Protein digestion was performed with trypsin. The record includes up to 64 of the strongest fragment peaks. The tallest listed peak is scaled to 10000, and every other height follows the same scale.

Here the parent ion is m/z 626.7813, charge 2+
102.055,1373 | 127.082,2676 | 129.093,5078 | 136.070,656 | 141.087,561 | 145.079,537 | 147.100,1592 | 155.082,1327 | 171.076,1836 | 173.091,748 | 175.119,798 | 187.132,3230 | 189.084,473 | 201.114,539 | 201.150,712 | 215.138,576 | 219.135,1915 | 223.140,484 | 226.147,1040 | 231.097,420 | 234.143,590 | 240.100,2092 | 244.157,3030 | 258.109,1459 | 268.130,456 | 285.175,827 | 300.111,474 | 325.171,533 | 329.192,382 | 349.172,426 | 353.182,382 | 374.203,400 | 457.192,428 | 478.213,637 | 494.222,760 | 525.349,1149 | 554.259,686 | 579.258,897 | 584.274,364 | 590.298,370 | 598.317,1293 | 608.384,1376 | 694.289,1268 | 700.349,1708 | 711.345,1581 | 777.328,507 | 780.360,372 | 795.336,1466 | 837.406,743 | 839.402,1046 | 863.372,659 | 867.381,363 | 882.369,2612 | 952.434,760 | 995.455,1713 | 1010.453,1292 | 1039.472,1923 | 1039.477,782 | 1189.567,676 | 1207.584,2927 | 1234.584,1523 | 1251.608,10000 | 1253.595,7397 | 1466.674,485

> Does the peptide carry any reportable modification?
Yes, this peptide has deamidation on N9.

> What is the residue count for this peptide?
A total of 11 residues.

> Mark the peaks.
234.14 = y(2) +SK, 349.17 = y(3) +N[+0.9840], 478.21 = y(4) +E, 694.29 = y(6) +SE, 795.34 = y(7) +T, 882.37 = y(8) +S, 995.46 = y(9) +L, 258.11 = b(2) +EQ, 777.33 = y(7)-18, 240.10 = b(2)-18, 353.18 = b(3)-18, 102.06 = a(1)

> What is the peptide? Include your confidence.
EQLSTSEEN[+0.9840]SK (0.99)

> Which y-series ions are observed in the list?
y2, y3, y4, y6, y7, y8 and y9.

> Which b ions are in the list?
b2.

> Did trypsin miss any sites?
The peptide contains none.

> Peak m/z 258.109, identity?
The signal at m/z 258.109 corresponds to b(2), namely the first 2 residues (EQ), charge 1+.